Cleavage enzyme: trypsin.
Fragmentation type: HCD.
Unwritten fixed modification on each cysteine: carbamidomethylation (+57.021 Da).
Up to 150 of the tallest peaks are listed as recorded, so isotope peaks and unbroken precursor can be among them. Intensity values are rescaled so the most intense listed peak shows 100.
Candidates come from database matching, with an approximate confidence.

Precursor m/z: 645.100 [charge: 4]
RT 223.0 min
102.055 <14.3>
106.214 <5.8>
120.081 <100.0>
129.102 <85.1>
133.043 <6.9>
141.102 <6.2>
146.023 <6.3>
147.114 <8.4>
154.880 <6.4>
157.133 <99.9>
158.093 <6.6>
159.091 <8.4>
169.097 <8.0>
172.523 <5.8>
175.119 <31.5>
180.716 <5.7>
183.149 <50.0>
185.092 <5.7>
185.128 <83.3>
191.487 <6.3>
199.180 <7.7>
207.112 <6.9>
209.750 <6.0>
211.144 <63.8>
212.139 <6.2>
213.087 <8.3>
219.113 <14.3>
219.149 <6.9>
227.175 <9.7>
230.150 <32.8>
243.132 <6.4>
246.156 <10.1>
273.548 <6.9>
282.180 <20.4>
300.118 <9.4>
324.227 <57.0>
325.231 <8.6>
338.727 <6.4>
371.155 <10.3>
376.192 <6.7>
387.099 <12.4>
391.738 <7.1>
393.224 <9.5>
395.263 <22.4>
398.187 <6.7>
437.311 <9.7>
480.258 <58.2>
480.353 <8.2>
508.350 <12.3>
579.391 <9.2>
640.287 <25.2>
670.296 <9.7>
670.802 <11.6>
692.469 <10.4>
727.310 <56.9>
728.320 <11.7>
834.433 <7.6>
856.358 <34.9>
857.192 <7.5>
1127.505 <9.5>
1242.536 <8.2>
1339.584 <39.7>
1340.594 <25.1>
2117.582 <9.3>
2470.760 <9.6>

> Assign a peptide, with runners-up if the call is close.
1. ALAPLLLAFVTKPN[Deamidated]SALESCSFAR (confidence 0.99)

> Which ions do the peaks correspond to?
120.081 [imm. F] | 157.133 [a2] | 185.128 [b2] | 211.144 [int. PL] | 480.258 [y4] | 324.227 [int. PLL] | 727.310 [y6] | 183.149 [int. PL-CO] | 1339.584 [y12] | 856.358 [y7] | 230.150 [int. TK] | 175.119 [y1] | 640.287 [y5] | 1340.594 [y12+i] | 395.263 [int. LAPL] | 282.180 [int. LAP] | 219.113 [int. AF] | 102.055 [imm. E] | 508.350 [int. PLLLA] | 728.320 [y6+i] | 670.802 [y12^2+i] | 692.469 [b7] | 371.155 [int. PN[Deamidated]SA] | 246.156 [y2] | 437.311 [int. PLLL] | 227.175 [int. LL] | 670.296 [y12^2] | 1127.505 [y10] | 393.224 [y3] | 300.118 [int. PN[Deamidated]S] | 579.391 [b6] | 325.231 [int. PLL+i] | 213.087 [int. PN[Deamidated]] | 1242.536 [y11] | 169.097 [int. AP] | 199.180 [int. LL-CO] | 133.043 [imm. C(cam)] | 376.192 [y3-NH3] | 158.093 [y1-NH3] | 243.132 [int. LE] | 141.102 [int. AP-CO] | 212.139 [int. TK-H2O] | 185.092 [int. PN[Deamidated]-CO]

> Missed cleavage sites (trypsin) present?
Count: 0.

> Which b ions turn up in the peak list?
b2, b6 and b7.

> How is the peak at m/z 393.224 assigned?
m/z 393.224 is identified as y3, representing the last 3 residues (FAR), charge 1+.

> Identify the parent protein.
Ran GTPase-activating protein 1 (RANGAP1, P46060), residues 554 to 577.